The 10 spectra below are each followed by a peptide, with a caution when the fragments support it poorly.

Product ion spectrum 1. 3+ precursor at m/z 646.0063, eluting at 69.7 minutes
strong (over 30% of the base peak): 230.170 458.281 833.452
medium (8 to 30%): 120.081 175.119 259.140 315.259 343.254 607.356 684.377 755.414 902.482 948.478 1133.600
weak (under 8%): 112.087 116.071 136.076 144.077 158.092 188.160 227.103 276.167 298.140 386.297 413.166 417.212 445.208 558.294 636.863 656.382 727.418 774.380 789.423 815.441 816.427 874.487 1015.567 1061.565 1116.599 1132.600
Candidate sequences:
- [TMT6plex]-LITNDTFQPEIMER 0.60
Ion assignments:
- cleaved tag, 230.170
- y(1), 175.119
- immonium F, 120.081
- b(1), 343.254
- a(1), 315.259
- y(1)-NH3, 158.092
- immonium R-NH3, 112.087
- y(6), 774.380

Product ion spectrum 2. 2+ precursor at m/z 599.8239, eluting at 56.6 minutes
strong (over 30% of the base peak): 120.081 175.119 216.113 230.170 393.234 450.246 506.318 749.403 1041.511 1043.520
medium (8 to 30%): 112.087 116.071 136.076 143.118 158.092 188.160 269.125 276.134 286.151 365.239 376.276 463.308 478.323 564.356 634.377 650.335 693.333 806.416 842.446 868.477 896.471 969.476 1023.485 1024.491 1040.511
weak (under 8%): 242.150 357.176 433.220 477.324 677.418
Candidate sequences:
- [TMT6plex]-YIQDFQR 0.99
Bonds covered: 6 of 6; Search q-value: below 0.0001; Taxon: Homo sapiens; Order taken from the database: none
Ion assignments:
- b(4), 749.403
- cleaved tag, 230.170
- y(1), 175.119
- y(3), 450.246
- immonium F, 120.081
- b(1), 393.234
- b(2), 506.318
- immonium Y, 136.076
- b(3), 634.377
- y(6), 806.416
- y(1)-NH3, 158.092
- a(1), 365.239
- b(5), 896.471
- y(2)-NH3, 286.151
- immonium R-NH3, 112.087
- y(5), 693.333
- a(2), 478.323
- int(FQ), 276.134
- a(5), 868.477
- y(3)-NH3, 433.220
- int(IQD), 357.176
- int(IQ), 242.150

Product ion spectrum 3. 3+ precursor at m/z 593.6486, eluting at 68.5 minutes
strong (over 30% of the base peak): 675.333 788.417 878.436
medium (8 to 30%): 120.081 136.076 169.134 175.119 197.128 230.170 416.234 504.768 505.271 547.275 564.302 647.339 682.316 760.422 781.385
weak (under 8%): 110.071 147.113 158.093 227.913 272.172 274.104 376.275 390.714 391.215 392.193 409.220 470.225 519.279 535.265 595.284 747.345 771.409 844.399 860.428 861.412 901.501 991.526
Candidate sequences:
- [TMT6plex]-ADMQILPVSGEFSR 0.99
Bonds covered: 10 of 13; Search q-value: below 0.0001; Taxon: Homo sapiens; Order taken from the database: A1-D2, G10-E11, F12-S13
Ion assignments:
- b(4), 675.333
- y(8), 878.436
- b(5), 788.417
- b(2), 416.234
- b(3), 547.275
- y(6), 682.316
- int(PV-CO), 169.134
- immonium F, 120.081
- a(4), 647.339
- y(1), 175.119
- cleaved tag, 230.170
- y(7), 781.385
- int(PV), 197.128
- a(5), 760.422
- y(5), 595.284
- y(9), 991.526
- y(3), 409.220
- y(8)-H2O, 860.428
- y(1)-NH3, 158.093
- int(SGE), 274.104
- y(8)-NH3, 861.412
- b(6), 901.501
- y(3)-NH3, 392.193
- int(PVSGE), 470.225
- a(3), 519.279

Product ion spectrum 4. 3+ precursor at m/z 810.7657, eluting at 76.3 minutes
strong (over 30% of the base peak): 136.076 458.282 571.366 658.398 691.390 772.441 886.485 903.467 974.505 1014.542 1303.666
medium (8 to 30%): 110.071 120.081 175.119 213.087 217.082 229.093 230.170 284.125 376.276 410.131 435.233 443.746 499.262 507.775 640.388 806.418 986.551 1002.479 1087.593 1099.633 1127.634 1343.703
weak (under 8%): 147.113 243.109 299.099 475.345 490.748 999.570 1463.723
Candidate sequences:
- [TMT6plex]-IDLSNNQISELAPDAFQGLR 0.99
Bonds covered: 13 of 19; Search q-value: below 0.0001; Taxon: Homo sapiens; Order taken from the database: I1-D2, S9-E10, A15-L19
Ion assignments:
- y(8), 903.467
- y(6), 691.390
- b(7), 1014.542
- b(3), 571.366
- b(5), 772.441
- b(6), 886.485
- b(4), 658.398
- y(9), 974.505
- b(2), 458.282
- y(12), 1303.666
- cleaved tag, 230.170
- immonium F, 120.081
- y(1), 175.119
- y(10), 1087.593
- int(SE), 217.082
- y(7), 806.418
- b(4)-H2O, 640.388
- int(PD), 213.087
- int(APD), 284.125
- a(7), 986.551
- int(NN), 229.093
- b(8), 1127.634
- a(8), 1099.633
- b(10), 1343.703
- int(NQ), 243.109

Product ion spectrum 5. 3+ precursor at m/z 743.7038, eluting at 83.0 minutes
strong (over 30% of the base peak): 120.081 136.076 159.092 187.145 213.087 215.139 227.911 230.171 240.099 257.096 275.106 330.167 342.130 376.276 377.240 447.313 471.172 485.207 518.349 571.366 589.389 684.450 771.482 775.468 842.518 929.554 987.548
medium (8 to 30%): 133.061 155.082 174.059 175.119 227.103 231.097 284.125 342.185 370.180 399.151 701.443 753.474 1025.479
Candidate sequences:
- [Acetyl]-MTLDVGPEDELPDWAAAK[TMT6plex] 0.90
Bonds covered: 8 of 17; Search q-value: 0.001; Taxon: Homo sapiens; Order taken from the database: L3-L11, P12-D13
Ion assignments:
- y(2), 447.313
- int(TLD), 330.167
- y(1), 376.276
- y(3), 518.349
- y(7), 987.548
- immonium W, 159.092
- cleaved tag, 230.171
- b(2), 275.106
- y(4), 589.389
- b(2)-H2O, 257.096
- int(TL-CO), 187.145
- int(PD), 213.087
- b(4)-H2O, 485.207
- int(TL), 215.139
- int(PEDE), 471.172
- y(5), 775.468
- int(PED), 342.130
- int(PE), 227.103
- int(GPED), 399.151
- int(GP), 155.082
- b(1), 174.059
- int(GPE), 284.125
- b(3)-H2O, 370.180

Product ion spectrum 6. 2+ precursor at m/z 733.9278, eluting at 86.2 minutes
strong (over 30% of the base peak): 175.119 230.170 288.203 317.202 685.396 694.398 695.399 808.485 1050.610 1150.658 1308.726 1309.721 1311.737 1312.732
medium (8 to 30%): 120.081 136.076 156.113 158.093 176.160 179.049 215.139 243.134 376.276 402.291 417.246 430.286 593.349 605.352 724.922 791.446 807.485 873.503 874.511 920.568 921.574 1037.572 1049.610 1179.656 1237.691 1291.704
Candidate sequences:
- [TMT6plex]-SLYTLLEEIR with an M+1 precursor 0.90
Bonds covered: 9 of 9; Order taken from the database: none
Ion assignments:
- y(1), 175.119
- cleaved tag, 230.170
- y(2), 288.203
- b(1), 317.202
- b(7) 13C, 1050.610
- b(5) 13C, 808.485
- b(4) 13C, 695.399
- b(4), 694.398
- b(5), 807.485
- y(1)-NH3, 158.093
- b(3), 593.349
- immonium Y, 136.076
- b(2), 430.286
- b(6) 13C, 921.574
- y(7) 13C, 874.511
- a(2), 402.291
- b(6), 920.568
- b(7), 1049.610
- y(3), 417.246
- y(7), 873.503

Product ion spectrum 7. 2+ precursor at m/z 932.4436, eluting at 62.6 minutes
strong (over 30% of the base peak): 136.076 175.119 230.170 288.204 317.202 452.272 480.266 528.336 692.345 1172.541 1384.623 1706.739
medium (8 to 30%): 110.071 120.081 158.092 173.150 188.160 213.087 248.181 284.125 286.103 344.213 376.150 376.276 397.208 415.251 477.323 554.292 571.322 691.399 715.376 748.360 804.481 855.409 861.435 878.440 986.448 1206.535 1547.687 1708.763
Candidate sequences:
- [TMT6plex]-SYPDYMYGSPGELR 0.99
Bonds covered: 10 of 13; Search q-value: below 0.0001; Taxon: Homo sapiens; Order taken from the database: P3-D4, P10-E12
Ion assignments:
- cleaved tag, 230.170
- b(1), 317.202
- y(10), 1172.541
- y(12), 1384.623
- immonium Y, 136.076
- y(1), 175.119
- b(4), 692.345
- y(2), 288.204
- b(2), 480.266
- a(2), 452.272
- int(PGE), 284.125
- y(5)-NH3, 554.292
- b(6), 986.448
- b(5), 855.409
- y(5), 571.322
- y(8), 878.440
- int(PD), 213.087
- y(7), 715.376
- y(13), 1547.687
- y(1)-NH3, 158.092
- int(PGEL), 397.208
- int(YPD), 376.150
- b(8), 1206.535

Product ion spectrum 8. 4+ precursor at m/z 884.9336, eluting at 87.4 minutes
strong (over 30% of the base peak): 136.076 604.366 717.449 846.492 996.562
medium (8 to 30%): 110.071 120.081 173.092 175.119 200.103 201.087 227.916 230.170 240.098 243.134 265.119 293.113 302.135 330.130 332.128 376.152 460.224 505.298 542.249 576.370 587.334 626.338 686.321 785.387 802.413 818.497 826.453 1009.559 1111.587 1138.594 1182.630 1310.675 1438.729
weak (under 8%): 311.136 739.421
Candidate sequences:
- [TMT6plex]-GFAVLEYETAEMAEEAQQQADGLSLGGSHLR 0.99
Bonds covered: 15 of 30; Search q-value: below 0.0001; Taxon: Homo sapiens; Order taken from the database: G1-A3, T9-A10, E11-Q17, G22-L23, G26-L30
Ion assignments:
- b(6), 846.492
- immonium Y, 136.076
- b(4), 604.366
- b(5), 717.449
- y(10), 996.562
- y(8), 826.453
- b(3), 505.298
- y(6), 626.338
- immonium F, 120.081
- y(12), 1182.630
- y(11), 1111.587
- b(10), 1310.675
- int(AE), 201.087
- int(TA), 173.092
- y(1), 175.119
- cleaved tag, 230.170
- immonium H, 110.071
- int(LE), 243.134
- y(14), 1438.729
- b(7), 1009.559
- int(AEE), 330.130
- int(EY), 293.113
- a(6), 818.497
- int(AQ), 200.103
- int(EY-CO), 265.119
- b(8), 1138.594
- a(4), 576.370
- int(ETA), 302.135
- int(AEM), 332.128
- y(7), 739.421

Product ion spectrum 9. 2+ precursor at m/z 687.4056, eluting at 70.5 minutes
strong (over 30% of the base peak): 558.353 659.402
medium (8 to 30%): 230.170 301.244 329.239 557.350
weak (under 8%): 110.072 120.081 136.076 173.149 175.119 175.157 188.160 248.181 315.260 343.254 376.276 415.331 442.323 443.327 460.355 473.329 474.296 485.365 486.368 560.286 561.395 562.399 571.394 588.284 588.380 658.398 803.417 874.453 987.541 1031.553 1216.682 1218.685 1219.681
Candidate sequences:
- [TMT6plex]-IMVDDAIVIR 0.90
Bonds covered: 6 of 9; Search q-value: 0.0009; Taxon: Homo sapiens; Order taken from the database: V3-D5, V8-I9
Ion assignments:
- cleaved tag, 230.170
- y(1), 175.119
- b(6), 874.453
- y(5), 571.394
- b(5), 803.417
- b(1), 343.254
- a(1), 315.260
- y(9), 1031.553
- b(7), 987.541
- b(2), 474.296

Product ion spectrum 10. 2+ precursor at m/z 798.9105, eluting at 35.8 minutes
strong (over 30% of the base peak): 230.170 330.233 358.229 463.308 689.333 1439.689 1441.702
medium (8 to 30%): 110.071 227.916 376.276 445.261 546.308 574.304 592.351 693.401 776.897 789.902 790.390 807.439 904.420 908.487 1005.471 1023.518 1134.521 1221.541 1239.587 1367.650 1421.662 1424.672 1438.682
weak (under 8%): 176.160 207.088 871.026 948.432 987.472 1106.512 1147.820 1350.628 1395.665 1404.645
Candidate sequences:
- [TMT6plex]-QSEDTNTESK[TMT6plex] 0.99
Bonds covered: 9 of 9; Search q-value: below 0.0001; Taxon: Homo sapiens; Order taken from the database: none
Ion assignments:
- cleaved tag, 230.170
- b(4), 689.333
- y(2), 463.308
- b(1), 358.229
- a(1), 330.233
- y(6), 908.487
- y(9), 1239.587
- b(6), 904.420
- b(8), 1134.521
- y(4), 693.401
- p-H2O++, 789.902
- y(1), 376.276
- b(3), 574.304
- y(7), 1023.518
- y(3), 592.351
- b(9), 1221.541
- b(7), 1005.471
- y(5), 807.439
- b(2), 445.261
- a(3), 546.308
- a(8), 1106.512

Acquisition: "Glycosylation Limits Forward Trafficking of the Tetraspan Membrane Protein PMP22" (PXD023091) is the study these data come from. Species of origin: Homo sapiens. The study asks how N-glycosylation and ER quality control factors limit plasma membrane trafficking of PMP22 and its Charcot-Marie-Tooth disease variants. Myc-tagged wild type, glycosylation-deficient N41Q and unstable L16P PMP22 were expressed in HEK293 cells and co-immunoprecipitated with anti-myc beads; interacting proteins were quantified by TMT 6-plex against mock (untagged) controls. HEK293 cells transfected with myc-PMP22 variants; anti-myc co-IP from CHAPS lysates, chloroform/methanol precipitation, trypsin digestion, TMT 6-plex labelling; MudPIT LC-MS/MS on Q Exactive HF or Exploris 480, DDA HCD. Experimental condition: strain: HEK293; material: cell lysate; treatment: anti-myc co-immunoprecipitation (PMP22 bait); extract: anti-myc immunoprecipitate; method: TMT 6-plex, MudPIT LC-MS/MS. Cleavage enzyme: trypsin. Which fragmentation method? HCD.